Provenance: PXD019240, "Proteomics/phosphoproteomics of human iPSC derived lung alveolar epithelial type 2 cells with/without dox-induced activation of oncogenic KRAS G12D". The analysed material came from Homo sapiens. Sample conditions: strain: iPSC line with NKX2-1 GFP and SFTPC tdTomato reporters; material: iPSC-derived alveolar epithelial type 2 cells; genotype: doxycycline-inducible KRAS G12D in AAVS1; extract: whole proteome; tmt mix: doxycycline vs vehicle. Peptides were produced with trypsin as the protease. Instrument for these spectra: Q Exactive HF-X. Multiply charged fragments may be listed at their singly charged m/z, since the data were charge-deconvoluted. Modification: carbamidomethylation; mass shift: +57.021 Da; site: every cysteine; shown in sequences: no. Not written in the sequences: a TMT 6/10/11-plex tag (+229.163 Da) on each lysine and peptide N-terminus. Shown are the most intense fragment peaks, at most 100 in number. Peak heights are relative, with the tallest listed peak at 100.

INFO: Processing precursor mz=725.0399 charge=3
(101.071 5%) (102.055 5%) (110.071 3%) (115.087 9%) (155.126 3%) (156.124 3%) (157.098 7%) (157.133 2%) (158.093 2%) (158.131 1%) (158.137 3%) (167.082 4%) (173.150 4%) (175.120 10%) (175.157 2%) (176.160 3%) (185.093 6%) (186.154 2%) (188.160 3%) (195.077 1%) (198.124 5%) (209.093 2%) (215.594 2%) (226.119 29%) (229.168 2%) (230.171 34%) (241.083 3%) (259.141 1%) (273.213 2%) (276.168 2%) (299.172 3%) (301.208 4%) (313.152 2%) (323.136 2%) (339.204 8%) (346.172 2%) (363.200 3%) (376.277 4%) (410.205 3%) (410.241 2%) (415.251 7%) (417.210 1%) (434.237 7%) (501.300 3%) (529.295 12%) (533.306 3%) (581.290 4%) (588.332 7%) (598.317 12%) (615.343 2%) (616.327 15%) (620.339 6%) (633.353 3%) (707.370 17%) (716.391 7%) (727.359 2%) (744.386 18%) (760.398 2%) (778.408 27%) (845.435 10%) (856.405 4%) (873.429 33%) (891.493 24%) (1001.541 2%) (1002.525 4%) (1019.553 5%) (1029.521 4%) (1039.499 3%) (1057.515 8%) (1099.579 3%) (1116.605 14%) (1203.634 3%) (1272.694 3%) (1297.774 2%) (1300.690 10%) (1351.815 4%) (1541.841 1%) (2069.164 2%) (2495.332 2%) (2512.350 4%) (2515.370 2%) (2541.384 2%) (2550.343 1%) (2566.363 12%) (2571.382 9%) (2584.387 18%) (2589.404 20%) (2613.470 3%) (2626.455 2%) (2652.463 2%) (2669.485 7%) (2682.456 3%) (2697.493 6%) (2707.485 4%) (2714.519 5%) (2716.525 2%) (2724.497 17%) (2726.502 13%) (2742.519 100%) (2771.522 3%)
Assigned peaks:
m/z 101.07: imm(Q)
m/z 102.06: imm(E)
m/z 158.09: y1-17
m/z 175.12: y1
m/z 230.17: intact tag
m/z 259.14: y2-17
m/z 273.21: a1
m/z 276.17: y2
m/z 301.21: b1
m/z 313.15: internal SPQ
m/z 339.20: internal PQL
m/z 346.17: y3-17
m/z 363.20: y3
m/z 410.21: internal PSPQ
m/z 410.24: internal PQLA
m/z 415.25: b2
m/z 417.21: y4-17
m/z 434.24: y4
m/z 501.30: a3
m/z 529.30: b3
m/z 533.31: y5
m/z 588.33: a4
m/z 598.32: b4-18
m/z 616.33: b4
m/z 620.34: y6
m/z 707.37: y7
m/z 716.39: a5
m/z 727.36: b5-17
m/z 744.39: b5
m/z 760.40: y8-18
m/z 778.41: y8
m/z 845.44: a6
m/z 856.41: b6-17
m/z 873.43: b6
m/z 891.49: y9
m/z 1001.54: y10-18
m/z 1002.53: y10-17
m/z 1019.55: y10
m/z 1029.52: a8
m/z 1039.50: b8-18
m/z 1057.52: b8
m/z 1099.58: y11-17
m/z 1116.61: y11
m/z 1203.63: y12
m/z 1300.69: y13
Possible peptides: {"ANNSQEPSPQLASSVASTR": "secure"}
Modifications: only the fixed ones
Elemental formula: C86[13C]4H150N27[15N]O34
Monoisotopic mass: 2172.0974 Da
Precursor mass error: +0.2 ppm
Share of listed intensity explained: 49%
Protein: PDZ and LIM domain protein 5 (PDLIM5, Q96HC4)
Residues whose order the peaks leave open: none